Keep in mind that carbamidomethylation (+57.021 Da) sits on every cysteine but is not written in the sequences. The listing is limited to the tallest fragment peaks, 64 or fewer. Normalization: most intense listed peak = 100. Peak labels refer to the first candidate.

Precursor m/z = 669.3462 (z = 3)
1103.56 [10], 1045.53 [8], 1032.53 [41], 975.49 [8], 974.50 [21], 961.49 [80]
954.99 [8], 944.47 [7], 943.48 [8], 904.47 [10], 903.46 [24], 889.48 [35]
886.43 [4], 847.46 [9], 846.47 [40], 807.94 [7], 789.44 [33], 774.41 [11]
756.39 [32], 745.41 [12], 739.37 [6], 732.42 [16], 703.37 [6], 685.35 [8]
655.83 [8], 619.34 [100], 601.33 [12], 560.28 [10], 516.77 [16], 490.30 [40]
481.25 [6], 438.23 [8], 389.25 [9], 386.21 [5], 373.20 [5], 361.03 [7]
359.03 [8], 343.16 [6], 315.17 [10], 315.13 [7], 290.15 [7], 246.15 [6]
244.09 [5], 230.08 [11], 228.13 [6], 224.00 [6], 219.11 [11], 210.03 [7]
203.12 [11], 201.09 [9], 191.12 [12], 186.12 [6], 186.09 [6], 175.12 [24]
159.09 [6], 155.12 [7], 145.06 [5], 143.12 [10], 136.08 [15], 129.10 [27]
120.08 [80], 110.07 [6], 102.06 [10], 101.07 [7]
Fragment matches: immonium E = 102.06, immonium F = 120.08, y1 = 175.12, NA internal = 186.09, y3-H2O++ = 186.12, AF-CO internal = 191.12, AE internal = 201.09, AF internal = 219.11, GGI internal = 228.13, N[Deamidated]GG internal = 230.08, EN internal = 244.09, AFA internal = 290.15, ENA internal = 315.13, N[Deamidated]GGI internal = 343.16, y3 = 389.25, y9++ = 481.25, y4 = 490.30, y10++ = 516.77, y5-H2O = 601.33, y5 = 619.34, b6 = 685.35, y6 = 732.42, b7-NH3 = 739.37, b7 = 756.39, y7 = 789.44, y8 = 846.47, b8-NH3 = 886.43, b8 = 903.46, y9-H2O = 943.48, y9-NH3 = 944.47, y9 = 961.49, b9 = 974.50, y10 = 1032.53, b10 = 1045.53, y11 = 1103.56
Assignment: LKENAEAFAAN[Deamidated]GGIETTIR
P(correct): 0.98
Modified residues: deamidation on N11 | Molecular formula: C86H140N24O31 | Calculated monoisotopic mass: 2005.0116 Da | Precursor mass error: +2.6 ppm | Intensity explained: 72% | Backbone bonds with an ion: 12 of 18 | Residues whose order the peaks leave open: L1-E6, T17-I18

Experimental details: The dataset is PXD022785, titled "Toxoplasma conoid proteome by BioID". The sample derives from Toxoplasma gondii RH. Sample details: strain: RH Δku80 TATi; material: tachyzoites; treatment: biotin; dose: 150 µM; time: 24 h; medium: ED1 medium in human foreskin fibroblasts; extract: streptavidin pulldown. Enzyme: trypsin. Instrument | Q Exactive.